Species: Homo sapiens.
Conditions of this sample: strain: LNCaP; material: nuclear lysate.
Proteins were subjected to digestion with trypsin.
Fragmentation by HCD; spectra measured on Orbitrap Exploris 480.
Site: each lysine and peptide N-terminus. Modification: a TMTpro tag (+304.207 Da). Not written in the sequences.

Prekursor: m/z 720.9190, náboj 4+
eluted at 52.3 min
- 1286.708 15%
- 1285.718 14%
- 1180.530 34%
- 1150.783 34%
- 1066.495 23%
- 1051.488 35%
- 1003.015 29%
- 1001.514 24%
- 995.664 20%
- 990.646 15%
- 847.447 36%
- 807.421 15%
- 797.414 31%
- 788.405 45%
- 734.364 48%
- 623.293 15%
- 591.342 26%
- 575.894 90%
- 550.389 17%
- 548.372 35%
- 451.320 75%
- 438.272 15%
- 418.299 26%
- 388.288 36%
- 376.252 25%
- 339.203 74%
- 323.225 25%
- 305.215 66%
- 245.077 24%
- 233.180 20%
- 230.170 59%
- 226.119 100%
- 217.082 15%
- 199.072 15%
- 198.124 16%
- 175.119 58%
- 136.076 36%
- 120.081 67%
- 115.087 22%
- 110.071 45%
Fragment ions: 451.320 (y1), 1150.783 (y5), 575.894 (y5++), 376.252 (b1), 591.342 (b3), 807.421 (b5), 1051.488 (b7), 1180.530 (b8), 339.203 (int. IPQ), 438.272 (int. PQLV), 305.215 (intact tag)
Peptide matches:
  ATNESEDEIPQLVPIGKK | high, 90%
Modifications: only the fixed ones | Formula: C109[13C]21H217N25[15N]6O40 | Explained intensity: 34% | Bonds covered: 7 of 17 | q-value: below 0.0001 | Source protein: Ribosomal L1 domain-containing protein 1 (RSL1D1, O76021) | Location: 357-374